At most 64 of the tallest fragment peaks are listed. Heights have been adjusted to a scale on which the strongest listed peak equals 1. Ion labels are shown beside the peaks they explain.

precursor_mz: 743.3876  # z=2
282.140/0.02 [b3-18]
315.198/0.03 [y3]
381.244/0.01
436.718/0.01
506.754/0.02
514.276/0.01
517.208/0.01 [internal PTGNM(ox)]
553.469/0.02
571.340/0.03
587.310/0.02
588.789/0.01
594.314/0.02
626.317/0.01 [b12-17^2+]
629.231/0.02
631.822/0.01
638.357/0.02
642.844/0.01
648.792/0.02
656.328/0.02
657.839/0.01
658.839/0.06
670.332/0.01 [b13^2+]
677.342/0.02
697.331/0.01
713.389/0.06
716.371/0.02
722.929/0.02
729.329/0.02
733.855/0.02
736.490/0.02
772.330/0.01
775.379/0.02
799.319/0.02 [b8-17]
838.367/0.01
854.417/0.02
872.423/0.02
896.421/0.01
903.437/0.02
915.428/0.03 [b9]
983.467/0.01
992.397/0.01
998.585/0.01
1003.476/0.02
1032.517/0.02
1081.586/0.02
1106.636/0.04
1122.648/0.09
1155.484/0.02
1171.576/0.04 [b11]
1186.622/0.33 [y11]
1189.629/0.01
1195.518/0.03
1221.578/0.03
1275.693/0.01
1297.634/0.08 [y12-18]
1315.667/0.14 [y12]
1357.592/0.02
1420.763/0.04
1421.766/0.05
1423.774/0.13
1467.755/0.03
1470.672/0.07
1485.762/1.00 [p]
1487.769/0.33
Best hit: GIEPTGNM(ox)VKQPAK
P(correct): 0.90
Elemental formula: C63H108N18O21S
Intensity explained: 51%
Order not shown by the fragments: G1-I2, P4-V9, K10-Q11, P12-A13

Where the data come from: Sample organism: Homo sapiens. Sample conditions: material: esophageal biopsy. Protease used: trypsin. Acquired on timsTOF Pro 2.